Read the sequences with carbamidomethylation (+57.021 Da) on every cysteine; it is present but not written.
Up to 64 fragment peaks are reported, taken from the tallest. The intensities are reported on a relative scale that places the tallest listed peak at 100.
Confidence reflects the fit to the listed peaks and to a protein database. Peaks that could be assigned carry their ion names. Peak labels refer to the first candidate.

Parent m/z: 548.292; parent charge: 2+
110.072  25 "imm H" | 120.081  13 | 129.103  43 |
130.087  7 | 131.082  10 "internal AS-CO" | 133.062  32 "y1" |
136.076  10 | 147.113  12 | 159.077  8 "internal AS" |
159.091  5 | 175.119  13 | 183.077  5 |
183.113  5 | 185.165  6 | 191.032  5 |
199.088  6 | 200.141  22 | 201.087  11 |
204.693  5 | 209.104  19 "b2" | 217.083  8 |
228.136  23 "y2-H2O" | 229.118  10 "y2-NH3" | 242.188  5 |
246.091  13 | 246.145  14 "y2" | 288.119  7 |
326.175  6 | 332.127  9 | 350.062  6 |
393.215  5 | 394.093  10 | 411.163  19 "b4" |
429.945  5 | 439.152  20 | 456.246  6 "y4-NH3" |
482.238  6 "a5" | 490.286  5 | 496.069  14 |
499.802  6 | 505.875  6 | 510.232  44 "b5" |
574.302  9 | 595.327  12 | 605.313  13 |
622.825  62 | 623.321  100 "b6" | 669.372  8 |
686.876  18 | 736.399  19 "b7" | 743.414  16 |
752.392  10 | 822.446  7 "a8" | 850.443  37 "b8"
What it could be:
  HASDVLLNLN	99%
PTMs: none
Intensity explained: 46%
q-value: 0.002
Protein's organism: Homo sapiens
Precursor neutral mass: 1094.569 Da
Residues whose order the peaks leave open: H1-A2, S3-D4

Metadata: The material is from Homo sapiens. Sample details: material: BCL6 immunocomplex gel band; extract: BCL6 immunoprecipitation, in-gel trypsin digest; treatment: bait: BCL6. The digesting enzyme was trypsin. Measured on Orbitrap Fusion Lumos (HCD).